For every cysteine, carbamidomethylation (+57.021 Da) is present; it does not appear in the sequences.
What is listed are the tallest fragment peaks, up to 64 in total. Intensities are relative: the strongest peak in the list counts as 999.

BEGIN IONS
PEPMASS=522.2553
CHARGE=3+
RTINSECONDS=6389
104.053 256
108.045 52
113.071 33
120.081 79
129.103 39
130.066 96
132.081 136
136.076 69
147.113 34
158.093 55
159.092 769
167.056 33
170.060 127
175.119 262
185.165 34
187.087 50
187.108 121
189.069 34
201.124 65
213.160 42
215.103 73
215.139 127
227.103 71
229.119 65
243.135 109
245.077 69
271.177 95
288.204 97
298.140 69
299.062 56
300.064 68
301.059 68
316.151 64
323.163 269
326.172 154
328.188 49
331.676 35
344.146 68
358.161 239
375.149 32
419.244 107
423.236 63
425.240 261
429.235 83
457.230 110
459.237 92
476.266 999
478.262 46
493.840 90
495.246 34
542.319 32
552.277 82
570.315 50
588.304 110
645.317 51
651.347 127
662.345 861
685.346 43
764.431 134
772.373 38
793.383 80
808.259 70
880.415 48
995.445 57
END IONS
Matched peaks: {"175.119": "y1", "288.204": "y2", "419.244": "y3", "476.266": "y4", "662.345": "y5", "331.676": "y5++", "793.383": "y6", "880.415": "y7", "995.445": "y8", "243.135": "b2", "358.161": "b3", "457.230": "b4", "570.315": "b5", "685.346": "b6", "772.373": "b7", "158.093": "y1-NH3", "271.177": "y2-NH3", "459.237": "y4-NH3", "645.317": "y5-NH3", "323.163": "y5-NH3++", "215.139": "a2", "429.235": "a4", "542.319": "a5", "185.165": "int VL-CO", "187.108": "int DV-CO", "189.069": "int GM", "201.124": "int LD-CO", "213.160": "int VL", "215.103": "int DV", "229.119": "int LD", "245.077": "int ED", "298.140": "int LDS-H2O", "316.151": "int LDS", "328.188": "int DVL", "344.146": "int EDV", "375.149": "int MWG", "104.053": "Imm-M", "159.092": "Imm-W"}
Candidate: LEDVLDSMWGMLR
Estimated probability: 99%
Elemental formula: C68H109N17O21S2; Monoisotopic mass: 1563.7425 Da; Precursor error: +1.0 ppm; Share of listed intensity explained: 72%

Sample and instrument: Source organism: Homo sapiens. Digestion: trypsin. Ion dissociation was performed by HCD.